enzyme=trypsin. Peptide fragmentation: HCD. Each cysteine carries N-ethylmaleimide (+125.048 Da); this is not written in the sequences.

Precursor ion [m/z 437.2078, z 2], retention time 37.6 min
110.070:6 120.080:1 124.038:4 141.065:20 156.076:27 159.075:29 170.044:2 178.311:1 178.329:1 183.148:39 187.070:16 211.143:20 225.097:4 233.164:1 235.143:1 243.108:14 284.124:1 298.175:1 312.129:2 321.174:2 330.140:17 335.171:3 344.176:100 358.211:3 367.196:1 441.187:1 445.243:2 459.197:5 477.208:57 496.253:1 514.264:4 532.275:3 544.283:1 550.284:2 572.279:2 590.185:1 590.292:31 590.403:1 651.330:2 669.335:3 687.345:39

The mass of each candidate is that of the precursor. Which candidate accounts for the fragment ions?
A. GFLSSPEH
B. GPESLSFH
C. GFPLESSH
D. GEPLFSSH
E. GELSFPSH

Chosen: D (GEPLFSSH). The matched b and y ions number 1 for A, 3 for B, 4 for C, 9 for D and 5 for E.

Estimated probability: 99%
Ion assignments:
156.076  y1
243.108  y2
330.140  y3
477.208  y4
590.292  y5
687.345  y6
344.176  y6^2
187.070  b2
284.124  b3
225.097  y2-H2O
312.129  y3-H2O
459.197  y4-H2O
572.279  y5-H2O
669.335  y6-H2O
335.171  y6-H2O^2
159.075  a2
183.148  internal-PL-CO
211.143  internal-PL
358.211  internal-PLF
445.243  internal-PLFS
532.275  internal-PLFSS
110.070  imm H
120.080  imm F